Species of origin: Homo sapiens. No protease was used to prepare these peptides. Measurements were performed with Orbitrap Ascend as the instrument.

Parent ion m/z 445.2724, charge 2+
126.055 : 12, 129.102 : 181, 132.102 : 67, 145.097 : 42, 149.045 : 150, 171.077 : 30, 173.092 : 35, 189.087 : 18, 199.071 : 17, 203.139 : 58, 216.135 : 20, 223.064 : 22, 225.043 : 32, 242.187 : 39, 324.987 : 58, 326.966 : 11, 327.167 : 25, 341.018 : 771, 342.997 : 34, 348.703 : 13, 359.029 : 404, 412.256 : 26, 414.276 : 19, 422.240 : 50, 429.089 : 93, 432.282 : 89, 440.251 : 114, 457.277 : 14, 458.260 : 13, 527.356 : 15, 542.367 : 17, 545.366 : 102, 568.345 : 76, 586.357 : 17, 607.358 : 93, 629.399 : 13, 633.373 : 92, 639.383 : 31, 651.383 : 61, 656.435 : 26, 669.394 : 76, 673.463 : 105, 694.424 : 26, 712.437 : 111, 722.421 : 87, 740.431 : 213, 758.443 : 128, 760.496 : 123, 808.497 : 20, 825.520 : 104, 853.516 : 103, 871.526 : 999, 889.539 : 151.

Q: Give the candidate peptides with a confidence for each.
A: ESKLKTAL
Confidence in the match: 99%

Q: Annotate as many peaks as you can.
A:
m/z 132.102: y1
m/z 203.139: y2
m/z 432.282: y4
m/z 545.366: y5
m/z 673.463: y6
m/z 760.496: y7
m/z 458.260: b4
m/z 586.357: b5
m/z 758.443: b7
m/z 414.276: y4-H2O
m/z 527.356: y5-H2O
m/z 656.435: y6-NH3
m/z 199.071: b2-H2O
m/z 327.167: b3-H2O
m/z 440.251: b4-H2O
m/z 568.345: b5-H2O
m/z 669.394: b6-H2O
m/z 740.431: b7-H2O
m/z 189.087: a2
m/z 889.539: precursor

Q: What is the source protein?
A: Long-chain-fatty-acid--CoA ligase 4 (ACSL4, O60488), residues 209 to 216.